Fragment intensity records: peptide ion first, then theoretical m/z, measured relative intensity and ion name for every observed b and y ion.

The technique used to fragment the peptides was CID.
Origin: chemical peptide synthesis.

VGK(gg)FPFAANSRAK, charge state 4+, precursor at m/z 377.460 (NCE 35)
```text
321.179   1.00 y9+++
359.204   0.72 y7++
481.264   0.62 y9++
432.738   0.39 y8++
469.921   0.26 y12+++
450.914   0.21 y11+++
546.303   0.19 b4
273.655   0.14 b4++
323.685   0.10 y6++
322.182   0.09 b5++
554.799   0.07 y10++
395.716   0.06 b6++
370.201   0.05 y10+++
399.235   0.05 b3
157.097   0.03 b2
231.145   0.03 y4++
239.805   0.02 y7+++
288.167   0.02 y5++
643.356   0.02 b5
431.235   0.01 b7++
646.363   0.01 y6
```

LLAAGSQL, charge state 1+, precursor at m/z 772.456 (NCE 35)
```text
641.362   1.00 b7
546.288   0.81 y6
475.251   0.60 y5
513.303   0.25 b6
426.271   0.11 b5
404.214   0.10 y4
369.250   0.09 b4
347.193   0.06 y3
659.372   0.06 y7
298.213   0.04 b3
260.160   0.03 y2
```

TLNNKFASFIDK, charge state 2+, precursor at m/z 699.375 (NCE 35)
```text
592.309   1.00 y10++
827.430   0.58 y7
680.361   0.37 y6
609.324   0.36 y5
789.425   0.17 b7
522.292   0.16 y4
571.320   0.16 b5
1183.611   0.16 y10
1069.568   0.15 y9
1136.610   0.12 b10
262.140   0.11 y2
718.388   0.10 b6
648.851   0.09 y11++
1251.637   0.09 b11
375.224   0.08 y3
535.287   0.07 y9++
876.457   0.07 b8
1023.526   0.06 b9
215.139   0.02 b2
626.322   0.02 b11++
329.182   0.01 b3
```

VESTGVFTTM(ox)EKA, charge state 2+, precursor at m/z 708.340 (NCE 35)
```text
843.392   1.00 y7
696.323   0.35 y6
1187.561   0.35 y11
594.284   0.28 y11++
999.482   0.28 y9
573.288   0.27 b6
595.276   0.20 y5
942.460   0.18 y8
1100.529   0.14 y10
494.228   0.11 y4
658.806   0.10 y12++
229.118   0.08 b2
474.219   0.08 b5
1198.530   0.07 b11
663.816   0.06 b12++
821.404   0.05 b8
316.150   0.04 b3
550.768   0.04 y10++
720.356   0.04 b7
347.193   0.03 y3
922.452   0.03 b9
1069.487   0.03 b10
218.150   0.02 y2
417.198   0.02 b4
500.244   0.01 y9++
```

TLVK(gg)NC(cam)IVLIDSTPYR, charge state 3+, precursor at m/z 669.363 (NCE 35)
```text
738.342   1.00 y6
634.873   0.88 b10++
435.235   0.61 y3
851.426   0.49 y7
578.331   0.44 b9++
623.315   0.43 y5
964.510   0.39 y8
521.789   0.37 b8++
536.283   0.36 y4
692.387   0.25 b11++
896.475   0.25 y14++
556.345   0.23 b4
532.293   0.20 y9++
786.427   0.19 b13++
482.759   0.15 y8++
735.903   0.14 b12++
943.503   0.14 b7
1042.571   0.14 b8
472.255   0.13 b7++
1063.578   0.12 y9
215.139   0.09 b2
314.207   0.09 b3
725.872   0.08 y12++
846.941   0.08 y13++
916.485   0.07 b15++
1155.655   0.07 b9
588.835   0.06 y10++
830.419   0.05 b6
415.713   0.04 b6++
426.217   0.04 y7++
953.017   0.04 y15++
278.676   0.03 b4++
369.674   0.03 y6++
338.182   0.02 y2
1176.662   0.02 y10
```

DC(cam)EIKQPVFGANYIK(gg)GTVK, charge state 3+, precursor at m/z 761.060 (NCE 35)
```text
646.388   1.00 y5
939.036   0.73 y16++
404.250   0.67 y4
656.356   0.67 y11++
970.466   0.67 b8
405.107   0.60 b3
774.345   0.58 b6
922.536   0.55 y7
1036.579   0.53 y8
1003.557   0.50 y17++
518.192   0.48 b4
882.494   0.40 y15++
582.822   0.36 y10++
1164.637   0.34 y10
1311.706   0.34 y11
1117.535   0.31 b9
554.311   0.22 y9++
276.065   0.20 b2
436.203   0.20 b7++
518.793   0.16 y8++
680.322   0.16 b12++
485.737   0.15 b8++
623.300   0.15 b11++
587.782   0.13 b10++
1107.616   0.13 y9
1245.593   0.13 b11
461.771   0.12 y7++
705.891   0.12 y12++
818.446   0.12 y14++
1018.499   0.10 b17++
1174.556   0.10 b10
1068.033   0.08 b18++
1359.636   0.07 b12
347.229   0.05 y3
380.240   0.05 y6++
387.676   0.05 b6++
871.398   0.05 b7
1507.827   0.04 y13
246.181   0.03 y2
754.417   0.03 y13++
1083.572   0.03 y18++
323.647   0.02 b5++
761.853   0.02 b13++
1522.699   0.02 b13
1635.784   0.02 b14
323.698   0.01 y5++
```

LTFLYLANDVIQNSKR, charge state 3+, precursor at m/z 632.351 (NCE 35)
```text
840.957   1.00 y14++
710.881   0.35 y12++
767.423   0.27 y13++
572.807   0.21 y10++
891.481   0.11 y15++
475.292   0.06 b4
215.139   0.05 b2
537.289   0.05 y9++
362.207   0.04 b3
751.439   0.03 b6
745.432   0.02 y6
844.500   0.02 y7
504.289   0.01 y4
```